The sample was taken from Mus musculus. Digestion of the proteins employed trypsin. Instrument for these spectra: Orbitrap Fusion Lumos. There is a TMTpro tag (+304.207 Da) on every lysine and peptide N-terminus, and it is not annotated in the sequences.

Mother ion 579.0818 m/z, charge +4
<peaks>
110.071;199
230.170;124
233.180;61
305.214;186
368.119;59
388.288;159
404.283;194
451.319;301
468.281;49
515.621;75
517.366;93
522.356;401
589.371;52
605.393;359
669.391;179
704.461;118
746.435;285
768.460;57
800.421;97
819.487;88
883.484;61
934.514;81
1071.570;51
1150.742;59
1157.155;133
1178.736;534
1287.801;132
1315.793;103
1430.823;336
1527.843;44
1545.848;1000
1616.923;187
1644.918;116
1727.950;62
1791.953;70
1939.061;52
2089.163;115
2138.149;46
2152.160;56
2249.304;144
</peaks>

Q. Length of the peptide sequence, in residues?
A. The peptide is 12 residues long.

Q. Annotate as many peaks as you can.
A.
y1 +K	451.32
y2 +A	522.36
y3 +M[Oxidation]	669.39
y4 +V	768.46
y5 +D	883.48
b1 +V	404.28
b2 +I	517.37
b4 +ND	746.44
b5 +K	1178.74
b6 +H	1315.79
b7 +D	1430.82
b8 +D	1545.85
b9 +V	1644.92
b10 +M[Oxidation]	1791.95
y3-CH4SO	605.39
y4-CH4SO	704.46
y5-CH4SO	819.49
y6-CH4SO	934.51
y7-CH4SO	1071.57
b8-H2O	1527.84
b10-CH4SO	1727.95
a5	1150.74
a6	1287.80
a9	1616.92
precursor^2+	1157.16
int. HDD	368.12
int. DKHD	800.42
imm(H)	110.07
intact tag	305.21

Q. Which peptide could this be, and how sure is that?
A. VINDKHDDVM[Oxidation]AK, probability 0.99

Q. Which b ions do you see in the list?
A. b1, b2, b4, b5, b6, b7, b8, b9 and b10.